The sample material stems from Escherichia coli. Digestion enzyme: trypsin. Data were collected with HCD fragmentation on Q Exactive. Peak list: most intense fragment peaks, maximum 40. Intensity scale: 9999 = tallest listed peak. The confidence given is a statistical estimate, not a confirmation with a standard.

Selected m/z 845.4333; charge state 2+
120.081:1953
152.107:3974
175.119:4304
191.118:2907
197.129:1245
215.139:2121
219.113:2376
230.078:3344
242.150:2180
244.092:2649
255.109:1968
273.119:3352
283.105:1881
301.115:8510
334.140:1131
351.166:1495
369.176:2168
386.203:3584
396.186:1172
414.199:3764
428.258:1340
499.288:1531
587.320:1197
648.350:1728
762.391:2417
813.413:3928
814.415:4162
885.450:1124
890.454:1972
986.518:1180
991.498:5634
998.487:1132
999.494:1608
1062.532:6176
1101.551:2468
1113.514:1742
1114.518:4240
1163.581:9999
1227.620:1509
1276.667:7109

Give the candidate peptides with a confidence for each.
{"GDGAILTATQNGYGK[Crotonyl]R": "99%"}

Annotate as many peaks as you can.
175.119 is y1, 197.129 is LT-H2O internal, 215.139 is LT internal, 230.078 is b3, 242.150 is GAI internal, 244.092 is DGA internal, 273.119 is a4, 283.105 is b4-H2O, 301.115 is b4, 386.203 is a5, 396.186 is b5-H2O, 414.199 is b5, 428.258 is y3, 648.350 is y5, 762.391 is y6, 890.454 is y7, 991.498 is y8, 1062.532 is y9, 1163.581 is y10, 1276.667 is y11

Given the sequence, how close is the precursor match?
The theoretical m/z is 845.4314, which gives an error of +2.3 ppm.

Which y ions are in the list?
y1, y3, y5, y6, y7, y8, y9, y10 and y11.

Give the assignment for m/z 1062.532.
The peak at m/z 1062.532 belongs to y9, i.e. the last 9 residues (ATQNGYGKR), charge 1+.